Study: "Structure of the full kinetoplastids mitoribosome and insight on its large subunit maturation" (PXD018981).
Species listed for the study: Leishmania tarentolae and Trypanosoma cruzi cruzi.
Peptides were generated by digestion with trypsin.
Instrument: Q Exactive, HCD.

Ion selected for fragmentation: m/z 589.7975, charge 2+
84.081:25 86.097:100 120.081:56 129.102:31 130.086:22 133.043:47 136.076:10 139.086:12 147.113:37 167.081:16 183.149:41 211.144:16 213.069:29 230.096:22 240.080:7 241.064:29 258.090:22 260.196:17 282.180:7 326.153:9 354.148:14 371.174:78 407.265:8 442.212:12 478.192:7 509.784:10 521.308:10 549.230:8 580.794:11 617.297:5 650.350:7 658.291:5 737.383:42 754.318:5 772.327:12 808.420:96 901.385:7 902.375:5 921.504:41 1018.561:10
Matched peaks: 84.081 Imm-K-NH3 | 86.097 Imm-L/I | 120.081 Imm-F | 129.102 y1-H2O | 130.086 y1-NH3 | 133.043 a1 | 147.113 y1 | 183.149 int. PI-CO | 211.144 int. PI | 230.096 a2 | 240.080 b2-H2O | 258.090 b2 | 260.196 y2 | 282.180 int. PIA | 371.174 b3 | 407.265 y3 | 442.212 b4 | 478.192 int. SENF | 509.784 y9 2+ | 521.308 y4 | 580.794 prec-H2O 2+ | 650.350 y5 | 658.291 b6 | 737.383 y6 | 754.318 b7-H2O | 772.327 b7 | 808.420 y7 | 901.385 b8-H2O | 902.375 b8-NH3 | 921.504 y8 | 1018.561 y9
Peptide: C[Carbamidomethyl]PIASENFLK (99%)
Monoisotopic mass: 1177.5801 Da | Error: +0.3 ppm | Bonds covered: 9 of 9 | Protein match: Cyclophilin-like protein (LtaPh_3632100, A0A640KWL3) | Position in protein: 158-167 | Protein's organism: Leishmania tarentolae | Order not shown by the fragments: none